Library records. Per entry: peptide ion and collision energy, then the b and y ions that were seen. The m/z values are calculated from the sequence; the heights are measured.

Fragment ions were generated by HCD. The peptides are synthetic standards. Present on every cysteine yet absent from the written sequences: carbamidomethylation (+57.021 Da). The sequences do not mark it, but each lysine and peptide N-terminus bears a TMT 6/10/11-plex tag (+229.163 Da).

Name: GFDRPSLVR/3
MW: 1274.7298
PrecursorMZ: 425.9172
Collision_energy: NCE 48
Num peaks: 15
175.119 100 y1
274.187 14 y2
286.182 4 y5^2+
287.192 52 b1
353.198 15 b4^2+
364.232 6 y6^2+
387.271 13 y3
401.724 8 b5^2+
421.746 1 y7^2+
434.260 28 b2
445.240 5 b6^2+
474.303 36 y4
549.287 47 b3
571.356 51 y5
802.441 2 b5

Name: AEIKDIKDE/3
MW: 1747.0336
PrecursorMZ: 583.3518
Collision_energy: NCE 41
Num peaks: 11
301.207 33 b1
430.250 69 b2
508.313 100 b5^2+
543.334 32 b3
603.361 19 y6^2+
620.345 42 y3
659.903 26 y7^2+
724.424 24 y8^2+
733.429 84 y4
743.484 24 b7^2+
848.456 38 y5

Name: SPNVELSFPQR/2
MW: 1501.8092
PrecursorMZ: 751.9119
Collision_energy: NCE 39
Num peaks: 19
175.119 54 y1
303.178 3 y2
317.202 100 b1
400.230 40 y3
414.255 2 b2
528.298 28 b3
547.299 17 y4
593.814 3 y10^2+
627.366 26 b4
634.331 20 y5
747.415 45 y6
756.409 54 b5
869.493 25 b6
876.457 24 y7
956.525 33 b7
975.526 15 y8
1089.569 12 y9
1103.593 13 b8
1186.621 80 y10